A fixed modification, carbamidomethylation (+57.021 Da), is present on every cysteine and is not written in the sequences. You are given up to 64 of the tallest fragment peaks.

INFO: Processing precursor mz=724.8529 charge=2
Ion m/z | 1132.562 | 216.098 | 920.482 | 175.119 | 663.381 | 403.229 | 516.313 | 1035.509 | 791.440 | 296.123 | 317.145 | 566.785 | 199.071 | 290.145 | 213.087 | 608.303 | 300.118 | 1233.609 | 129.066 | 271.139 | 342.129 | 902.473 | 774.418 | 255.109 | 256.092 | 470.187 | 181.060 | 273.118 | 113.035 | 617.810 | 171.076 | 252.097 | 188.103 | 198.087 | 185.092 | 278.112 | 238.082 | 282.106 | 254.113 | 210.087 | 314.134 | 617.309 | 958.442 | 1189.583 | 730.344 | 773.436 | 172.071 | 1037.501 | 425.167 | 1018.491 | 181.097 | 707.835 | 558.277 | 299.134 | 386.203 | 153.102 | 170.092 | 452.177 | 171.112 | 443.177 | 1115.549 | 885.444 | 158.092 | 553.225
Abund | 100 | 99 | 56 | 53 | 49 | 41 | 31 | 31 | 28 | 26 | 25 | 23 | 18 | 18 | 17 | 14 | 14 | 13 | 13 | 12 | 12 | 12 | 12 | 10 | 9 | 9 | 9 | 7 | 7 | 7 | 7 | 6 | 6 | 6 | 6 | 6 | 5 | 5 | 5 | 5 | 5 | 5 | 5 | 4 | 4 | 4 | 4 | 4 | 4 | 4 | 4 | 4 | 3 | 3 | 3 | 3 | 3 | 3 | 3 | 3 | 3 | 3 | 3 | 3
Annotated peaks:
1132.56 → y9
216.10 → b2
920.48 → y7
175.12 → y1
663.38 → y5
403.23 → y3
516.31 → y4
1035.51 → y8
791.44 → y6
296.12 → int TPD-H2O
317.15 → b3
566.79 → y9 2+
199.07 → b2-NH3
290.15 → y2
213.09 → int PD
608.30 → y10-H2O 2+
300.12 → b3-NH3
1233.61 → y10
342.13 → int PDE
902.47 → y7-H2O
774.42 → y6-NH3
470.19 → int PDEQ
273.12 → y2-NH3
617.81 → y10 2+ 13C
188.10 → a2
198.09 → b2-H2O
185.09 → int PD-CO
314.13 → int TPD
617.31 → y10 2+
730.34 → int PDEQFI
773.44 → y6-H2O
1018.49 → y8-NH3
558.28 → y9-NH3 2+
299.13 → b3-H2O
386.20 → y3-NH3
443.18 → int TPDE
158.09 → y1-NH3
Matches:
1) TNTPDEQFILDR, probability 99%
Modified residues: none
Theoretical neutral mass: 1447.6943 Da
Mass error: -2.1 ppm

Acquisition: Species sampled: Homo sapiens. The data were collected using HCD fragmentation.